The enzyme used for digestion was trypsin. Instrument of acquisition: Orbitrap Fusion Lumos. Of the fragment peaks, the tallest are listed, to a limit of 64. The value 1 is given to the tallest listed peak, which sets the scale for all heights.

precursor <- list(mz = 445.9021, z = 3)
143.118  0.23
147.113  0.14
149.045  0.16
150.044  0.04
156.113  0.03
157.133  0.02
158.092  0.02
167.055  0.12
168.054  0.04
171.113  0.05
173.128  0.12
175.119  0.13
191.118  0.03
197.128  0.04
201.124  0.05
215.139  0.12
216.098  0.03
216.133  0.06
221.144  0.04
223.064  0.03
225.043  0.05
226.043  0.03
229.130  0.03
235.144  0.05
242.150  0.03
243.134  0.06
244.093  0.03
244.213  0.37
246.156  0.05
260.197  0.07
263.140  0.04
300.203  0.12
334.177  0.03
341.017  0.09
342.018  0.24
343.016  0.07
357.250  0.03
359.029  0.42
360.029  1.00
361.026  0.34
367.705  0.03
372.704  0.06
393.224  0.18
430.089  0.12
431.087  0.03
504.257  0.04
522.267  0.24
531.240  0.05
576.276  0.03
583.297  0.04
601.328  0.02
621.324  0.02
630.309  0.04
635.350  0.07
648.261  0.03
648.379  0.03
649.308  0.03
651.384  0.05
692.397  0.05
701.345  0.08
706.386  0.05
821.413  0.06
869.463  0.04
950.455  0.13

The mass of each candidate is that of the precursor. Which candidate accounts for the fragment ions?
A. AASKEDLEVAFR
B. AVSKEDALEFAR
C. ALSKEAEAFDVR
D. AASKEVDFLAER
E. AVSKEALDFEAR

Which one? B, AVSKEDALEFAR.

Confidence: confident
Peak labels:
143.118  a2
158.092  y1-NH3
171.113  b2
175.119  y1
229.130  y2-NH3
246.156  y2
393.224  y3
504.257  y4-H2O
522.267  y4
583.297  y10++
630.309  b6
635.350  y5
701.345  b7
706.386  y6
821.413  y7
950.455  y8